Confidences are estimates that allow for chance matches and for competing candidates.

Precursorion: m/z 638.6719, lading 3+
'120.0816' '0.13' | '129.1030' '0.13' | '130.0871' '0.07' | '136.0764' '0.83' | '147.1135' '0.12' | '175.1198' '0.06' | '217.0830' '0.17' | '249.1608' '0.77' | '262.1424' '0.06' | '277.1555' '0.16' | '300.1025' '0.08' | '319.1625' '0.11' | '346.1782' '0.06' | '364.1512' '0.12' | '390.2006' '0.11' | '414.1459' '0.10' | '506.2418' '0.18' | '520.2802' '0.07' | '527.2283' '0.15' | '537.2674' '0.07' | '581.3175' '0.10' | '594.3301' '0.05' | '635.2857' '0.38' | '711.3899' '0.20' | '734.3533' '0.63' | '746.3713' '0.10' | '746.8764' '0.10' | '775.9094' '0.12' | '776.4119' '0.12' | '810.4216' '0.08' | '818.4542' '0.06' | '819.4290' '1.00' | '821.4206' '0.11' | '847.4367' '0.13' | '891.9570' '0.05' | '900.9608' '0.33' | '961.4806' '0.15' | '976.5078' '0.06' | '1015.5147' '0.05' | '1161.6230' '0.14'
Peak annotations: y1 at 147.1135 | y2 at 262.1424 | y3 at 319.1625 | y4 at 390.2006 | y5 at 537.2674 | y8 at 976.5078 | y10 at 1161.6230 | y10(2+) at 581.3175 | y12(2+) at 711.3899 | y13(2+) at 775.9094 | y14(2+) at 819.4290 | y15(2+) at 900.9608 | b2 at 277.1555 | y1-H2O at 129.1030 | y1-NH3 at 130.0871 | y14-H2O(2+) at 810.4216 | y15-H2O(2+) at 891.9570 | b3-H2O at 346.1782 | a2 at 249.1608 | SE internal at 217.0830 | SEF internal at 364.1512 | Imm-F at 120.0816 | Imm-Y at 136.0764 | y13(2+)+i at 776.4119
Proposed sequence: LYSEFLGKRPWFAGDK
Match confidence: 99%
Not ruled out: -
Formula: C92H132N22O23
Intensity explained: 68%
Protein's organism: Homo sapiens
Stretches of unproven order: F5-L6, G7-K8, R9-W11

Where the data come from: Organism of origin: Homo sapiens. The peptides come from proteins digested with trypsin. Spectra were acquired by HCD fragmentation.